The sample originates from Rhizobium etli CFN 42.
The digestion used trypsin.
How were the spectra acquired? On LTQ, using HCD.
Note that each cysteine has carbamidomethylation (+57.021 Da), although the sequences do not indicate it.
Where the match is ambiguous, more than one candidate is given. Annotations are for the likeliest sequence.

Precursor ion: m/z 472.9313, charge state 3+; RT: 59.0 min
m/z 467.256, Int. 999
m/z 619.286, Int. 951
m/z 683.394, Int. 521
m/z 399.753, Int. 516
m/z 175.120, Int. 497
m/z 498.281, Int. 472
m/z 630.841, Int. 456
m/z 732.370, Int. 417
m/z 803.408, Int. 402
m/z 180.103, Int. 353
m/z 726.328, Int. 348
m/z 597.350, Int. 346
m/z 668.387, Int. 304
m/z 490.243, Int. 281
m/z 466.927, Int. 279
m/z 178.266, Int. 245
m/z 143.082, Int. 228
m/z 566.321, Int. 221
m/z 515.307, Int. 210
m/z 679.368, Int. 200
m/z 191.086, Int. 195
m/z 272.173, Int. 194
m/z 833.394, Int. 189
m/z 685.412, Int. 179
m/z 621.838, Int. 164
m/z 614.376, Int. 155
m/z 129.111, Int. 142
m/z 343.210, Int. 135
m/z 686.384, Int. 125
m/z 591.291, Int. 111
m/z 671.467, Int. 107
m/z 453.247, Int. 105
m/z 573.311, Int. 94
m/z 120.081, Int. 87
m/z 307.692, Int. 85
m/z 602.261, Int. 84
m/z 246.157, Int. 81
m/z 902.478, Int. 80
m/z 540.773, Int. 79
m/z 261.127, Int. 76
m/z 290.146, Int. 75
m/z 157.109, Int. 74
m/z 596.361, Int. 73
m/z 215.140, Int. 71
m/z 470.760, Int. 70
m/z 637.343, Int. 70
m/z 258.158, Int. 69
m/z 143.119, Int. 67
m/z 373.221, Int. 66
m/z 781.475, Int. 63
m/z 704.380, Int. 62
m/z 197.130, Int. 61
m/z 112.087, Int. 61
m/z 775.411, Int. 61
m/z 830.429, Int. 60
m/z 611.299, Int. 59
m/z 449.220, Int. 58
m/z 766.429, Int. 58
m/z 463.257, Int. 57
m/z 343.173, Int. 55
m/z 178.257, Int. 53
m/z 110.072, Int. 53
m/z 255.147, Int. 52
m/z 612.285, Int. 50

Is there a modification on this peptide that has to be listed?
No, there is none to report.

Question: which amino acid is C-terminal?
R (arginine).

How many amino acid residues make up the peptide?
The peptide has 12 residues.

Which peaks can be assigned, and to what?
175.120 -> y1 | 272.173 -> y2 | 515.307 -> y4 | 258.158 -> y4++ | 614.376 -> y5 | 307.692 -> y5++ | 685.412 -> y6 | 343.210 -> y6++ | 399.753 -> y7++ | 566.321 -> y10++ | 630.841 -> y11++ | 343.173 -> b3 | 490.243 -> b4 | 619.286 -> b5 | 732.370 -> b6 | 803.408 -> b7 | 902.478 -> b8 | 573.311 -> b10++ | 621.838 -> b11++ | 157.109 -> y1-H2O | 255.147 -> y2-NH3 | 498.281 -> y4-NH3 | 596.361 -> y5-H2O | 597.350 -> y5-NH3 | 668.387 -> y6-NH3 | 781.475 -> y7-NH3 | 602.261 -> b5-NH3 | 591.291 -> a5 | 704.380 -> a6 | 775.411 -> a7 | 466.927 -> prec-H2O+++ | 467.256 -> prec-NH3+++ | 112.087 -> Imm-R-NH3 | 120.081 -> Imm-F

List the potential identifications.
REGFELAVSRPR [confident]

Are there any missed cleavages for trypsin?
The sequence shows 1: after R1.

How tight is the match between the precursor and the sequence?
With a calculated m/z of 472.9284, the error comes to +6.1 ppm.